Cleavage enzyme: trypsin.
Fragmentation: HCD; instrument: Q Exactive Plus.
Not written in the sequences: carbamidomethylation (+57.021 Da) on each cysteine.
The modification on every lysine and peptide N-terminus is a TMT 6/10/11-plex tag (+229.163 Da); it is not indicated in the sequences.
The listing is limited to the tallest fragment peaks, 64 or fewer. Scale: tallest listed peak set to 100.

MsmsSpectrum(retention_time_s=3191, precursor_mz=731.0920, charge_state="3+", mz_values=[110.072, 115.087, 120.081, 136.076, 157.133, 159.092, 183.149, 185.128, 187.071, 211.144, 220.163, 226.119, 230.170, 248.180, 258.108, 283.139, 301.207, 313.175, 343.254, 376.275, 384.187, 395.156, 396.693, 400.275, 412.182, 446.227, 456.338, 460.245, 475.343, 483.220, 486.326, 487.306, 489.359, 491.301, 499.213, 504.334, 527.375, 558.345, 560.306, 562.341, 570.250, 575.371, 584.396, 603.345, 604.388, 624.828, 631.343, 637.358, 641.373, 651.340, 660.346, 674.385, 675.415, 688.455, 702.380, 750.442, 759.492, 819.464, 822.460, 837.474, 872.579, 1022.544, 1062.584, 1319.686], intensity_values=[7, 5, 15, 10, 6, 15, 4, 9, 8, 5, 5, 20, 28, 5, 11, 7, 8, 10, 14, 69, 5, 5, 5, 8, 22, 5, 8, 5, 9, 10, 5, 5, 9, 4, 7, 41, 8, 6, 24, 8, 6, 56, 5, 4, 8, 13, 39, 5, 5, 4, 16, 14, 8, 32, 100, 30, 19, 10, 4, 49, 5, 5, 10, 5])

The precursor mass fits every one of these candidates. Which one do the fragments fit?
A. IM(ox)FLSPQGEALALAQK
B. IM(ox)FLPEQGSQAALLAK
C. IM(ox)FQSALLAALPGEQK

Answer: A
How many b and y ions match? 12 for A, 4 for B and 4 for C.

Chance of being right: 99%
Peak labels:
m/z 120.081: F immonium
m/z 157.133: internal AL-CO
m/z 185.128: internal AL
m/z 187.071: internal GE
m/z 226.119: internal PQ
m/z 230.170: intact tag
m/z 258.108: internal GEA
m/z 283.139: internal PQG
m/z 343.254: b1
m/z 376.275: y1
m/z 412.182: internal PQGE
m/z 483.220: internal PQGEA
m/z 486.326: y2-H2O
m/z 487.306: y2-NH3
m/z 504.334: y2
m/z 558.345: y3-NH3
m/z 575.371: y3
m/z 637.358: b3
m/z 688.455: y4
m/z 750.442: b4
m/z 759.492: y5
m/z 819.464: b5-H2O
m/z 837.474: b5
m/z 872.579: y6
m/z 1062.584: b7
m/z 1319.686: b10